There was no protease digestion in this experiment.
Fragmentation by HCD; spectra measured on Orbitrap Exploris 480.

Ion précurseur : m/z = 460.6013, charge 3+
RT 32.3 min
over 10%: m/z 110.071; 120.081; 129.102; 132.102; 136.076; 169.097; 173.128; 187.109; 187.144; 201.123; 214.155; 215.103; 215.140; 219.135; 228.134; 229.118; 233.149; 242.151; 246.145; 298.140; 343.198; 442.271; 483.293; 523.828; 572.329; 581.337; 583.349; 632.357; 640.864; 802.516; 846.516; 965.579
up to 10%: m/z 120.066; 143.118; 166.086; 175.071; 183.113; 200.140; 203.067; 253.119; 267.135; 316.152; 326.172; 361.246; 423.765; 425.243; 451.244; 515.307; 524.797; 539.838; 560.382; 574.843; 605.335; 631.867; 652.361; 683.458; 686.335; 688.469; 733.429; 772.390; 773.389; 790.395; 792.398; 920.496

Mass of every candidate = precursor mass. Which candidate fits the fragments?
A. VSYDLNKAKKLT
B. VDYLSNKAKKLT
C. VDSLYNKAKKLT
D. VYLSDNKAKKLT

C (VDSLYNKAKKLT). Count of matched b and y ions: 8 for A, 9 for B, 12 for C and 7 for D.

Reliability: confident, 99%
Peak assignments: 120.066 y1, 136.076 imm. Y, 187.109 a2, 215.103 b2, 215.140 y2-H2O, 233.149 y2, 298.140 internal DSL-H2O, 316.152 internal DSL, 361.246 y3, 483.293 y8²⁺, 539.838 y9²⁺, 560.382 y5, 574.843 y10-NH3²⁺, 583.349 y10²⁺, 632.357 y11-NH3²⁺, 640.864 y11²⁺, 688.469 y6, 802.516 y7, 965.579 y8